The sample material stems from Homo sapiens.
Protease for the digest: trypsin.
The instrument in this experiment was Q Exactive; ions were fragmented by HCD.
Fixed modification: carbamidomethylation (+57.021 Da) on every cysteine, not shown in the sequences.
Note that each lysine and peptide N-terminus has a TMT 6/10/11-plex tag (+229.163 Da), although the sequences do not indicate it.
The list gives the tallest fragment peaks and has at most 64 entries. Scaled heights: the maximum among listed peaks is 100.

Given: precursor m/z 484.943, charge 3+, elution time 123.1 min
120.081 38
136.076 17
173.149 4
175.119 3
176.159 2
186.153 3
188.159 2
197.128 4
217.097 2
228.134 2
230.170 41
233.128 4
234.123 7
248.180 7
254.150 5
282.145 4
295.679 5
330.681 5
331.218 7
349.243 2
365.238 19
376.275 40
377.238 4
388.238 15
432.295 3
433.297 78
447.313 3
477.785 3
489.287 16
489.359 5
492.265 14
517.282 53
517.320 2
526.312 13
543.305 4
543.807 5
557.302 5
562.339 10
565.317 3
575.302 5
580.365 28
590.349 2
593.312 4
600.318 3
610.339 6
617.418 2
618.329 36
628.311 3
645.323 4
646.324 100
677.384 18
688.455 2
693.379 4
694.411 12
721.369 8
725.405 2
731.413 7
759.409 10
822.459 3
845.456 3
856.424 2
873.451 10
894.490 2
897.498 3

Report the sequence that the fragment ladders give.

The 3+ precursor ion, m/z 484.943, has neutral mass 1451.807 Da.

y series, read from the C-terminus, beginning at water plus a proton (19.018):
y1 376.275: +357.257 = K(+229.16)
y2 433.297: +57.022 = G
y3 580.365: +147.068 = F
y4 694.411: +114.046 = N
Gap from the last y ion to MH+: 758.40 = a gap that this step does not resolve

b series, read from the N-terminus, starting from a proton (1.007):
b1 331.218: +330.211 = T with the terminal +229.16
b2 388.238: +57.020 = G
b3 517.282: +129.044 = E
b4 646.324: +129.042 = E
b5 759.409: +113.085 = L/I
b6 873.451: +114.042 = N
What remains between the final b ion and the whole peptide (MH+, less water)? 561.35 = a gap that this step does not resolve

For the matched peptide, TGEEINFGK, the calculated mass is 1451.803 Da. The ladders do not distinguish L from I.

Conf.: very high, 99%
Peak assignments:
mz,ion
120.081,immonium F
228.134,int(IN)
230.170,tag ion
331.218,b1
376.275,y1
388.238,b2
433.297,y2
489.287,a3
517.282,b3
580.365,y3
618.329,a4
628.311,b4-H2O
646.324,b4
677.384,y4-NH3
694.411,y4
731.413,a5
759.409,b5
845.456,a6
856.424,b6-NH3
873.451,b6